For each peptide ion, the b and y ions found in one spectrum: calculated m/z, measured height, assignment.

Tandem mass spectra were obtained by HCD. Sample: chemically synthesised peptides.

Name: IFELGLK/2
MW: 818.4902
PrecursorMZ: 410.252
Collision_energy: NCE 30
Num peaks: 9
147.1128 120 y1
260.1969 87 y2
261.1598 89 b2
317.2183 235 y3
353.7103 16 y6^2
390.2024 40 b3
430.3024 310 y4
559.3450 512 y5
706.4134 999 y6

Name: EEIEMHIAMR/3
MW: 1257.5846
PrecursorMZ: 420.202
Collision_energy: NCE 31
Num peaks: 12
175.1190 248 y1
259.0925 37 b2
306.1594 122 y2
314.1734 999 y5^2
377.1966 875 y3
379.6936 430 y6^2
444.2149 331 y7^2
490.2806 990 y4
500.7570 193 y8^2
627.3395 563 y5
758.3800 288 y6
887.4226 153 y7

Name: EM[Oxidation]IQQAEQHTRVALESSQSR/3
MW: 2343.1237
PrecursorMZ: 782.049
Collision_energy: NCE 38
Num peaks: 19
175.1190 248 y1
277.0853 776 b2
390.1693 98 b3
477.2416 67 y4
564.2736 367 y5
566.8071 78 y10^2
617.3309 295 y11^2
685.8604 275 y12^2
693.3162 175 y6
749.8896 542 y13^2
806.4003 227 y7
814.4109 475 y14^2
849.9295 999 y15^2
877.4374 258 y8
913.9588 986 y16^2
976.5058 195 y9
977.9680 762 b17^2
977.9881 762 y17^2
1034.5302 626 y18^2

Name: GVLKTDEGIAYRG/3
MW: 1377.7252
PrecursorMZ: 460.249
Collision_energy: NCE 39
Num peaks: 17
157.0972 86 b2
232.1404 59 y2
233.6241 12 y4^2
270.1812 21 b3
395.2037 283 y3
398.2762 6 b4
466.2408 999 y4
499.3239 17 b5
555.2829 15 y10^2
579.3250 76 y5
614.3508 35 b6
636.3464 124 y6
743.3934 8 b7
765.3890 64 y7
800.4149 41 b8
880.4159 42 y8
981.4636 95 y9

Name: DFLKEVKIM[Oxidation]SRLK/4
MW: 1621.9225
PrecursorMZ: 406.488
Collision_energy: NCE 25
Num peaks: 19
147.1128 50 y1
263.1026 104 b2
297.8530 19 y7^3
330.8758 467 y8^3
376.1867 20 b3
382.2284 131 y6^2
416.2980 20 y3
416.5883 176 y10^3
446.2758 107 y7^2
454.2830 999 y11^3
487.2895 18 b8^2
492.9463 35 b12^3
495.8101 51 y8^2
503.3058 172 y12^3
504.2816 27 b4
560.3314 211 y9^2
624.3788 67 y10^2
633.3243 103 b5
650.3654 14 y5